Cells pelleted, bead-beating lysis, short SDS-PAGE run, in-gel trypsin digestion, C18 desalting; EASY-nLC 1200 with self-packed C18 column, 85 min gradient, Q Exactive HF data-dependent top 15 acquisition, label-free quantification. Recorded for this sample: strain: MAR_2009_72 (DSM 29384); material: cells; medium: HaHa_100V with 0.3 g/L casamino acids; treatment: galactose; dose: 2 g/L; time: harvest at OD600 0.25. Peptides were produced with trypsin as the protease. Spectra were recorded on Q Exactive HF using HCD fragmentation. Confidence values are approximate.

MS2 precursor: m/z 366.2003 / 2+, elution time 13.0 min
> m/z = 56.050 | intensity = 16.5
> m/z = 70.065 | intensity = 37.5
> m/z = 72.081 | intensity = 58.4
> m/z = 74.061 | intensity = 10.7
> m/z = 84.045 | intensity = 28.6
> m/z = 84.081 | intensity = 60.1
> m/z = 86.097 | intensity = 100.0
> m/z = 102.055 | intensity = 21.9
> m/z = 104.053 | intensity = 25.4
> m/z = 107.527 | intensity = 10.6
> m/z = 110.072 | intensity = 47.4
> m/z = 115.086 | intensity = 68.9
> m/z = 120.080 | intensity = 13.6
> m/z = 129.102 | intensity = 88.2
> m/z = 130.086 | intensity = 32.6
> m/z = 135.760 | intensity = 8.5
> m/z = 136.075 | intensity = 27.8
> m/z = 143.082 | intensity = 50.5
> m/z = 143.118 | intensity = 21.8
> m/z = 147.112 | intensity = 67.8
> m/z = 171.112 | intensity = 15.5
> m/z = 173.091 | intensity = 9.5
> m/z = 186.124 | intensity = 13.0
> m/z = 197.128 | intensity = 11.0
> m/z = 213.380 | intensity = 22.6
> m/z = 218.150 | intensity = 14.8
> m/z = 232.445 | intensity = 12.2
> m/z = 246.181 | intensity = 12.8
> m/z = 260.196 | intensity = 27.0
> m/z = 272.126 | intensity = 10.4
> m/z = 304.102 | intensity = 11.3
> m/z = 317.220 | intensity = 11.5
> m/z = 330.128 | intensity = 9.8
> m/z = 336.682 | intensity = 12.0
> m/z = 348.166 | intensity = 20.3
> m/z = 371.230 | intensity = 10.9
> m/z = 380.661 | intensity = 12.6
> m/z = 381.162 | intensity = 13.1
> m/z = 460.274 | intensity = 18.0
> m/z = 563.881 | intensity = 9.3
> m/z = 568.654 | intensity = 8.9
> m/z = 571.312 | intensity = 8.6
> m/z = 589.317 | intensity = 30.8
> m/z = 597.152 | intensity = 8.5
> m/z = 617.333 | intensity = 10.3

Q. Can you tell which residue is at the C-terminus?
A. Lysine [K].

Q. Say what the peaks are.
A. 147.112 -> y1; 260.196 -> y2; 460.274 -> y4; 589.317 -> y5; 143.082 -> b2; 272.126 -> b3; 129.102 -> y1-H2O; 130.086 -> y1-NH3; 371.230 -> y3-H2O; 571.312 -> y5-H2O; 115.086 -> a2; 330.128 -> internal EAE; 84.045 -> imm. E-H2O; 84.081 -> imm. K-NH3; 86.097 -> imm. L/I; 102.055 -> imm. E

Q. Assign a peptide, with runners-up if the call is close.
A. AAEAELK
Conf.: 0.85

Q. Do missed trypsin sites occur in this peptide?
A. None.

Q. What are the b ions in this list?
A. b2 and b3.